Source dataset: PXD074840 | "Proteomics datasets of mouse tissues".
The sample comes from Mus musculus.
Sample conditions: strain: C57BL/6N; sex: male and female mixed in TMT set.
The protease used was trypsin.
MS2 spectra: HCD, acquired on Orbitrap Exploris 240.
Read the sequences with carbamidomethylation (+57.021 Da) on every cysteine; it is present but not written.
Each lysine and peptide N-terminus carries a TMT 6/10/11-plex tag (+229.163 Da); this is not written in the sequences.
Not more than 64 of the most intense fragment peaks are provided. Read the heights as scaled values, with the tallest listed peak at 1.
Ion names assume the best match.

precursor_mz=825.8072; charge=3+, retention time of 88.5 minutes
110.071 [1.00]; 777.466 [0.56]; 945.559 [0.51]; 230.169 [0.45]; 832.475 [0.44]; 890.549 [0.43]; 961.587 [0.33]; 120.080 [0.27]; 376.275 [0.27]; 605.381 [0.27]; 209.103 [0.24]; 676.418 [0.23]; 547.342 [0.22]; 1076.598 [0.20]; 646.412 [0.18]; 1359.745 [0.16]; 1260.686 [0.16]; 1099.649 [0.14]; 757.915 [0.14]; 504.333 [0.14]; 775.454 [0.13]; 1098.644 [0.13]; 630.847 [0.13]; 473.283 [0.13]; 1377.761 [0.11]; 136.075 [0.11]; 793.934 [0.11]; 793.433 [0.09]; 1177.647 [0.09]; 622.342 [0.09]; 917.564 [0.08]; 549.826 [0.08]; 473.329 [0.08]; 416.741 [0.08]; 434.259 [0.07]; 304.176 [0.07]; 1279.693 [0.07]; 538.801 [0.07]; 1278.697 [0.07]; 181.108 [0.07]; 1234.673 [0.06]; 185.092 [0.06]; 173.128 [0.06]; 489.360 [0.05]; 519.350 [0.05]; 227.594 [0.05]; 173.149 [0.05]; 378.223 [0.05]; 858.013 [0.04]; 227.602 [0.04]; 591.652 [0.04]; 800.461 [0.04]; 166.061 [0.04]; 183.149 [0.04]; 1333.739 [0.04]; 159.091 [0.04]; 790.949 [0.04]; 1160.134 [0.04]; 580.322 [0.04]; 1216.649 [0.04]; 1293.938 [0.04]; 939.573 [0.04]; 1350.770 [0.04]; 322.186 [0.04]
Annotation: 110.071 (H immonium); 120.080 (F immonium); 181.108 (internal-HA-CO); 209.103 (internal-HA); 230.169 (tag ion); 322.186 (internal-HAI); 376.275 (y(1)+); 434.259 (b(2)+); 504.333 (y(2)+); 519.350 (a(3)+); 547.342 (b(3)+); 549.826 (y(8)++); 605.381 (y(3)+); 646.412 (b(4)+); 676.418 (y(4)+); 757.915 (b(12)++); 775.454 (b(5)+); 777.466 (y(5)+); 793.433 (b(13)++); 793.934 (b(13)++ iso1); 832.475 (b(6)+); 890.549 (y(6)+); 917.564 (a(7)+); 945.559 (b(7)+); 961.587 (y(7)+); 1076.598 (b(8)+); 1098.644 (y(8)+); 1099.649 (y(8)+ iso1); 1177.647 (b(9)+); 1260.686 (b(10)-H2O+); 1278.697 (b(10)+); 1279.693 (b(10)+ iso1); 1359.745 (b(11)-H2O+); 1377.761 (b(11)+)
Best hit: FGIVEGLMTTVHAITATQK [very strong, 99%]
Modifications: only the fixed ones
Formula: C106[13C]8H189N25[15N]2O31S
Error: +1.0 ppm
Share of listed intensity explained: 81%
Bond coverage: 17 of 18
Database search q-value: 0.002
Neutral mass: 2474.400 Da
Stretches of unproven order: F1-G2